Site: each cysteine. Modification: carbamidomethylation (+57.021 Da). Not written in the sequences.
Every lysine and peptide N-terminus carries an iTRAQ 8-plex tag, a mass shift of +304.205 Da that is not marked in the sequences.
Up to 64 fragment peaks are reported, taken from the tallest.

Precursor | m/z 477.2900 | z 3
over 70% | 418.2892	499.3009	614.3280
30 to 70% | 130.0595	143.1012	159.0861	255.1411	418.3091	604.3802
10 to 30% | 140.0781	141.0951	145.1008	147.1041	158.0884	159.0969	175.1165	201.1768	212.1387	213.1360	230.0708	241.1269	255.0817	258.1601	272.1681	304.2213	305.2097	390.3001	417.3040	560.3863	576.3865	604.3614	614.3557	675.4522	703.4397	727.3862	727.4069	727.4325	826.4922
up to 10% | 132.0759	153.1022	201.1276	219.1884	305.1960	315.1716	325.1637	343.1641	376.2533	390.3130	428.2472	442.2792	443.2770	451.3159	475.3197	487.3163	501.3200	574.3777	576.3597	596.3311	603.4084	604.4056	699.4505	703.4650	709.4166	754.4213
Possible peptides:
1. IWVLDGGLPR, probability 99%
Modified residues: only the fixed ones; Theoretical neutral mass: 1428.8396 Da; Intensity explained: 45%; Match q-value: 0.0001; Neutral mass: 1428.848 Da; Stretches of unproven order: G7-L8
Peak identities: y5 = 499.30, b1 = 418.29, y6 = 614.33, y2-NH3 = 255.14, b2 = 604.38, y2 = 272.17, a1 = 390.30, y7 = 727.41, a2 = 576.39, b3 = 703.44, y1 = 175.12, y8 = 826.49, a3 = 675.45, internal LDGG = 343.16, y4 = 442.28

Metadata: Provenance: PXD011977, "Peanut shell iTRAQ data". The analysed material came from Arachis hypogaea. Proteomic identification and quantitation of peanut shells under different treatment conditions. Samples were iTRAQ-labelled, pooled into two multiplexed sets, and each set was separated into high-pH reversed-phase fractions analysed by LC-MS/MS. Experimental condition: run type: fraction series; material: shell; extract: high-pH reversed-phase peptide fraction; itraq channels: mixed treatment conditions. Protease for the digest: trypsin. Tandem mass spectra were obtained on TripleTOF 5600.